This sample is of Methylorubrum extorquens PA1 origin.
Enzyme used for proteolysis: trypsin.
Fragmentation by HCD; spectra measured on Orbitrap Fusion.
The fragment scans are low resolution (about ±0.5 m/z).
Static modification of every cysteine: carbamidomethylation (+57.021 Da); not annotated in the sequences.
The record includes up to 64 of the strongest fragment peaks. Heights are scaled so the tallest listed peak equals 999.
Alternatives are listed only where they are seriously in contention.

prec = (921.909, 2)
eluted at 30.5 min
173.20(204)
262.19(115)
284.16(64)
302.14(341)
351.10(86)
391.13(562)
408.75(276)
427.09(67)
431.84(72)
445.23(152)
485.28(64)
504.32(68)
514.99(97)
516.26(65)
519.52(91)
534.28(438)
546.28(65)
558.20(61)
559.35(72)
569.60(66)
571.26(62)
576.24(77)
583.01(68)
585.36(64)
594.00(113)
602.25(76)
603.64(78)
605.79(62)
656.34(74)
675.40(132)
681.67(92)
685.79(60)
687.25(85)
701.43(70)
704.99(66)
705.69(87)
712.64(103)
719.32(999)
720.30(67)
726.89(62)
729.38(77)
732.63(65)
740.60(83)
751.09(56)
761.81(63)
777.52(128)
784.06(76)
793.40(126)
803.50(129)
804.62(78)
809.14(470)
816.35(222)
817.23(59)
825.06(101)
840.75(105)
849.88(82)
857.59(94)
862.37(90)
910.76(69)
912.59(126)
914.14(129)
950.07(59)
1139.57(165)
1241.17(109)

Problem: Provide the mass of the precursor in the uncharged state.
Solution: Applying (m/z − 1.00728) × 2 yields 1841.803 Da.

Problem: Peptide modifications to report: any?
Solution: The answer is yes: cyclisation to pyroglutamate on the N-terminus.

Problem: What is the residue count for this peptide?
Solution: 16 amino acid residues.

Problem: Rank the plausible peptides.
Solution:
* [Gln->pyro-Glu]-QDFGQQPQDGRENQGR | 98%

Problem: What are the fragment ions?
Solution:
b5: 559.35
y5-18: 585.36
b6: 687.25
y14^2: 809.14
y7: 816.35
y7 isotope: 817.23
y15-18^2: 857.59
y10-17: 1139.57

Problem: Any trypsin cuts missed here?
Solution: 1 missed, following R11.

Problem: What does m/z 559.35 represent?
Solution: The ion at m/z 559.35 is b5, corresponding to the first 5 residues (QDFGQ), charge 1+.

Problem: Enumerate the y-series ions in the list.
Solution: y7 and y14.

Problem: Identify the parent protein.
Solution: DUF4167 domain-containing protein (TK0001_5238, A0A2N9AWV8), residues 239 to 254 (shared; other genes: 2).